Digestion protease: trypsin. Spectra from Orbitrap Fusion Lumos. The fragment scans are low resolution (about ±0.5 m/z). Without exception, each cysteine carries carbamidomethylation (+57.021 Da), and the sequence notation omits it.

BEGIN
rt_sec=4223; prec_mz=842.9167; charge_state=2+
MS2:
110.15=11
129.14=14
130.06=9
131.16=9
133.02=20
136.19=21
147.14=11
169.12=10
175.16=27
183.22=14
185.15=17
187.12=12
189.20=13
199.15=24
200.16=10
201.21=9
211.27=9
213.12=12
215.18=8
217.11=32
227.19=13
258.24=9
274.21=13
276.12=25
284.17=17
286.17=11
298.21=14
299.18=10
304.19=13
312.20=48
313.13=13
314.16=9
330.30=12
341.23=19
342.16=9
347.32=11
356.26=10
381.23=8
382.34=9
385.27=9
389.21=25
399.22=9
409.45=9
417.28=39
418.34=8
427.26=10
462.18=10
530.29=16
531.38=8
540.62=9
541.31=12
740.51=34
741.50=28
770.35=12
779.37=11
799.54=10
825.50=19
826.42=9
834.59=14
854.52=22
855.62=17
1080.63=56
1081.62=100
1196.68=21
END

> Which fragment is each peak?
175.16 (y1 +R) | 304.19 (y2 +E) | 417.28 (y3 +L) | 530.29 (y4 +I) | 740.51 (y6 +PI) | 854.52 (y7 +N) | 1080.63 (y9 +PE) | 217.11 (b2 +DT) | 330.30 (b3 +L) | 286.17 (y2-H2O) | 399.22 (y3-H2O) | 199.15 (b2-H2O) | 312.20 (b3-H2O) | 189.20 (a2) | 462.18 (a4) | 418.34 (y3+i)

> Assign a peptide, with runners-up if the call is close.
DTLCDPENPIILER - 0.99

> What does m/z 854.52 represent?
The ion at m/z 854.52 is y7, corresponding to the last 7 residues (NPIILER), charge 1+.

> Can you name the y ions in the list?
y1, y2, y3, y4, y6, y7 and y9.

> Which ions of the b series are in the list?
b2 and b3.